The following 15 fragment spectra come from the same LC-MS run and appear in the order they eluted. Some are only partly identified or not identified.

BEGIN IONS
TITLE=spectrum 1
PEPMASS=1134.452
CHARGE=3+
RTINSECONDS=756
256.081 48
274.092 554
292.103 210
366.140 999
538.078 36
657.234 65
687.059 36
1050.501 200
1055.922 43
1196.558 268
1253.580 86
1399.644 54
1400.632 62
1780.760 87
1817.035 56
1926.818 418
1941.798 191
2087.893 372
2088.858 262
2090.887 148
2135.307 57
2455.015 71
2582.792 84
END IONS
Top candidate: not identified

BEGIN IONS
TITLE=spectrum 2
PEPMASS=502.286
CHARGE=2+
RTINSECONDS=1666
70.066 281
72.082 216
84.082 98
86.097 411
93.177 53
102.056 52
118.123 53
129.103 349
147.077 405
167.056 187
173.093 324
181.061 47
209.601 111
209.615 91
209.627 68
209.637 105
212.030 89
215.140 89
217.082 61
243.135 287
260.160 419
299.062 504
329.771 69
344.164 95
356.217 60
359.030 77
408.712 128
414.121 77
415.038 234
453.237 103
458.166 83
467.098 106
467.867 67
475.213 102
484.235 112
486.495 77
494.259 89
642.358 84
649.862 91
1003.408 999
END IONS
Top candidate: unidentified

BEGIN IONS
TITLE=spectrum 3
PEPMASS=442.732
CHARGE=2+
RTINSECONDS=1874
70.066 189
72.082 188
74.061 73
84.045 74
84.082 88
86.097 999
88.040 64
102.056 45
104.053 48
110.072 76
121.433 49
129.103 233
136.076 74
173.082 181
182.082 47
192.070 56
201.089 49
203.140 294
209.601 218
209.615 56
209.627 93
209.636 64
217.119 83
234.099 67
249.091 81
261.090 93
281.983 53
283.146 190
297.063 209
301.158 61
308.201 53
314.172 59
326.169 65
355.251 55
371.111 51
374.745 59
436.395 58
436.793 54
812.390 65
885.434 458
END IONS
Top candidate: not identified

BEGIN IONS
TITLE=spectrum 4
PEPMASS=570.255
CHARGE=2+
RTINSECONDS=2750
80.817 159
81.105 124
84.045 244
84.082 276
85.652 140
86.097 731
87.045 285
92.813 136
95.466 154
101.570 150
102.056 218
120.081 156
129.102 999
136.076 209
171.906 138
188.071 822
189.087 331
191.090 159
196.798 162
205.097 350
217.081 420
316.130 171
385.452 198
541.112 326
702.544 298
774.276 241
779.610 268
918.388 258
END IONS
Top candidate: unknown

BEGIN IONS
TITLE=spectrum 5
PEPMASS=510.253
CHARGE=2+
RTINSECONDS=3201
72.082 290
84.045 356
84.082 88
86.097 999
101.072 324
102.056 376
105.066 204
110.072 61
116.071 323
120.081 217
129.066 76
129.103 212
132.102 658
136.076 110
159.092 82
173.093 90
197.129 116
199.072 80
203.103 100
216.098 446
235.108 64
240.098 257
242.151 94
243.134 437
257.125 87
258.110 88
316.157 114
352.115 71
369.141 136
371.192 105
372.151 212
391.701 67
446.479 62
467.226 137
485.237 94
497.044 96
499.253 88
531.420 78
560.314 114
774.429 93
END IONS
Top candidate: no reliable match

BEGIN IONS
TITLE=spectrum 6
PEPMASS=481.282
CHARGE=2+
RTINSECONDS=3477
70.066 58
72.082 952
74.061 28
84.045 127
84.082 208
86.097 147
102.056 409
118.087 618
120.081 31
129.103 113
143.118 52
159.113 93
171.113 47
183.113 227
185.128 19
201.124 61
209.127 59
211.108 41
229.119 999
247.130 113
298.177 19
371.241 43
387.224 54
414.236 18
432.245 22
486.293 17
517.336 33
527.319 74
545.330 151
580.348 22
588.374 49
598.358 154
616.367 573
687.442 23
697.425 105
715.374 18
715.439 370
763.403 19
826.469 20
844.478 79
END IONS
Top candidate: KTTTIAVEV
Certainty: fairly high, 90%
Elemental formula: C42H76N10O15; Source protein: Vigilin (HDLBP, Q00341); Order taken from the database: K1-T4
Annotated peaks:
229.119 → y2-H2O
72.082 → imm(V)
118.087 → y1
616.367 → b6
102.056 → imm(E)
715.439 → b7
84.082 → imm(K-NH3)
598.358 → b6-H2O
545.330 → b5
86.097 → imm(L/I)
84.045 → imm(E-H2O)
247.130 → y2
697.425 → b7-H2O
844.478 → b8
527.319 → b5-H2O
387.224 → int TTIA
143.118 → int AV-CO
588.374 → a6
171.113 → int AV
517.336 → a5
74.061 → imm(T)
687.442 → a7
432.245 → b4
826.469 → b8-H2O
185.128 → int IA
414.236 → b4-H2O

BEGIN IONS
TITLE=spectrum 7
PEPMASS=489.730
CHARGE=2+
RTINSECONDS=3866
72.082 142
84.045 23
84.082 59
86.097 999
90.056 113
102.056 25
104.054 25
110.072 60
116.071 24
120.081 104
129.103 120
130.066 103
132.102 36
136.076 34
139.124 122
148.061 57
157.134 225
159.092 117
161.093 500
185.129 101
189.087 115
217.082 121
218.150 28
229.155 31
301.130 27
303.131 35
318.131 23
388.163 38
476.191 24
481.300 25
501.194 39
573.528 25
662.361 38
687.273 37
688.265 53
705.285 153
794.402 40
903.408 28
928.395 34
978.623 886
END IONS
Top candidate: SETSNWIAA
Certainty: fairly high, 95%
Elemental formula: C42H63N11O16; Source protein: E3 ubiquitin-protein ligase ARIH1 (ARIH1, Q9Y4X5); Order taken from the database: S1-E2, S4-W6
Annotated peaks:
86.097 → imm(L/I)
161.093 → y2
157.134 → int IA-CO
705.285 → b6
217.082 → b2
159.092 → imm(W)
189.087 → a2
90.056 → y1
185.129 → int IA
688.265 → b6-NH3
501.194 → b5-H2O
388.163 → int SNW
687.273 → b6-H2O
303.131 → int TSN
301.130 → int NW
102.056 → imm(E)
84.045 → imm(E-H2O)
318.131 → b3

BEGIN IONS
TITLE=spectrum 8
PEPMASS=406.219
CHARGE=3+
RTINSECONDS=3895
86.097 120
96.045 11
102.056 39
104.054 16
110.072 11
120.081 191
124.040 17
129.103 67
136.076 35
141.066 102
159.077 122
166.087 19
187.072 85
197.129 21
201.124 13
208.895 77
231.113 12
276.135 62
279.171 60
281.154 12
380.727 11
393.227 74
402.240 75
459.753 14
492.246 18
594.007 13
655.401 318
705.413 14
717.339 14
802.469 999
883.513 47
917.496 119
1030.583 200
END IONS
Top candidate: GEIDPLNRRF
Certainty: fairly high, 95%
Elemental formula: C53H85N17O16; Order taken from the database: G1-E2, L6-R9
Annotated peaks:
802.469 → y6
1030.583 → y8
120.081 → imm(F)
159.077 → a2
86.097 → imm(L/I)
917.496 → y7
187.072 → b2
393.227 → y6-NH3^2
102.056 → imm(E)
166.087 → y1
705.413 → y5

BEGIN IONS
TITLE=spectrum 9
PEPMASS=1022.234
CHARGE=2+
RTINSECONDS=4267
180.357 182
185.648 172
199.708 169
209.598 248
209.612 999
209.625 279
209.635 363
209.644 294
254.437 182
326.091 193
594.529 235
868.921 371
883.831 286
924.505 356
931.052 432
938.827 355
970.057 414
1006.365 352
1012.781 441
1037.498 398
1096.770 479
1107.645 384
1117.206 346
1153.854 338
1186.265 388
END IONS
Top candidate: none found

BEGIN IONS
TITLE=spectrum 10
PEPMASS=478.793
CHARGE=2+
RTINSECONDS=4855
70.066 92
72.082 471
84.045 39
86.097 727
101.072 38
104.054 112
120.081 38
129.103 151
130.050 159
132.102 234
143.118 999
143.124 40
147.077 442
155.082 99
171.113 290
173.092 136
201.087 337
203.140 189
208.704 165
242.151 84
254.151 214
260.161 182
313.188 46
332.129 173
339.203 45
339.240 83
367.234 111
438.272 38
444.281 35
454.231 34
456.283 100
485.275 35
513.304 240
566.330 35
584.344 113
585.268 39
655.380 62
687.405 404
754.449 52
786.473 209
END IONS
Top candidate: AVVSGVLQAL
Certainty: low, 50%
Lower-ranked matches: GLVDKLQAL, very low, 30%
Different peptides fit this precursor.
Annotated peaks (first sequence):
143.118 → a2
86.097 → imm(L/I)
72.082 → imm(V)
687.405 → y7
171.113 → b2
513.304 → b6
132.102 → y1
786.473 → y8
203.140 → y2
242.151 → int LQ
754.449 → b8
313.188 → y3-H2O
339.203 → b4-H2O
84.045 → imm(Q-NH3)
101.072 → imm(Q)
444.281 → y4

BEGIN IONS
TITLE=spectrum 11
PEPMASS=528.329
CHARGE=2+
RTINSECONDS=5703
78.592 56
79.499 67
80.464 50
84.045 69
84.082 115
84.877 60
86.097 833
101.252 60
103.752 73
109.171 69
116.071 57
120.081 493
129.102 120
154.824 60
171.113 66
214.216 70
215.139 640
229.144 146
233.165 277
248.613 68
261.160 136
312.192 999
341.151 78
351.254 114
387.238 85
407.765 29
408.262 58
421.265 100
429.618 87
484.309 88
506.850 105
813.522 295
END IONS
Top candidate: unknown

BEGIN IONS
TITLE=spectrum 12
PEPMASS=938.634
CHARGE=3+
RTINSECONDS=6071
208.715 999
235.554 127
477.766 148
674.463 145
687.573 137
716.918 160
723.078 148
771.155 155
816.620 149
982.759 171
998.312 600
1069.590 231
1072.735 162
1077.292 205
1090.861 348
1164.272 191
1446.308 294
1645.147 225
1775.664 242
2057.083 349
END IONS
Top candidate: unknown

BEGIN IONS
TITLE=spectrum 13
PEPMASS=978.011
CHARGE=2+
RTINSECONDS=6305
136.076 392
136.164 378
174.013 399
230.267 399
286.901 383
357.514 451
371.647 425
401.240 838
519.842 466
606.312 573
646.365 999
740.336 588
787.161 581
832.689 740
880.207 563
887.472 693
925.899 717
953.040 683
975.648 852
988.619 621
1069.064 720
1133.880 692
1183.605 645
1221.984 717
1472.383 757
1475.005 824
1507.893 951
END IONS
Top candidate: unassigned

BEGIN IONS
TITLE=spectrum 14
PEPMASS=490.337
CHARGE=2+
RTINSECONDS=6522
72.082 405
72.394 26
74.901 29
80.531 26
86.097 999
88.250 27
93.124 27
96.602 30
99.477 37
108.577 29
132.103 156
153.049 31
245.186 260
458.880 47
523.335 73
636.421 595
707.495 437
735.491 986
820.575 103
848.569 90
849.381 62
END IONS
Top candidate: VRPGILVLI
Certainty: fairly high, 85%
Elemental formula: C47H86N12O10; Source protein: Ubiquitin-related modifier 1 (URM1, Q9BTM9); Order taken from the database: V1-I5
Annotated peaks:
86.097 → imm(L/I)
735.491 → b7
636.421 → b6
707.495 → a7
72.082 → imm(V)
245.186 → y2
132.103 → y1
820.575 → a8
848.569 → b8
523.335 → b5

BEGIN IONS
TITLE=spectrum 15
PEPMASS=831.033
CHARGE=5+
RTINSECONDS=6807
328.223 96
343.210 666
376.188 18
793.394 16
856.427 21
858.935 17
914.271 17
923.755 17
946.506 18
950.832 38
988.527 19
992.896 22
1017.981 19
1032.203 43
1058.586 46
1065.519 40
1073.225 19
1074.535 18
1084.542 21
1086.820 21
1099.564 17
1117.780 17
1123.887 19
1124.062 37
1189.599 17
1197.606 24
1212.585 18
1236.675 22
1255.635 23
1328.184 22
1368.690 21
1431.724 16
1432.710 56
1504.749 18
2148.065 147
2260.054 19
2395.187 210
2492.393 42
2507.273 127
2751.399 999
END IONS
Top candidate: no confident match

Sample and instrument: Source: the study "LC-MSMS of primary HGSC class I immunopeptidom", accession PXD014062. Sample organism: Homo sapiens. Sample details: material: ovarian tumor tissue; clinical group: high-grade serous ovarian carcinoma; extract: MHC class I immunoprecipitated peptides (W6/32). Data were acquired on peptides that had not been treated with a protease. Measured on Q Exactive HF.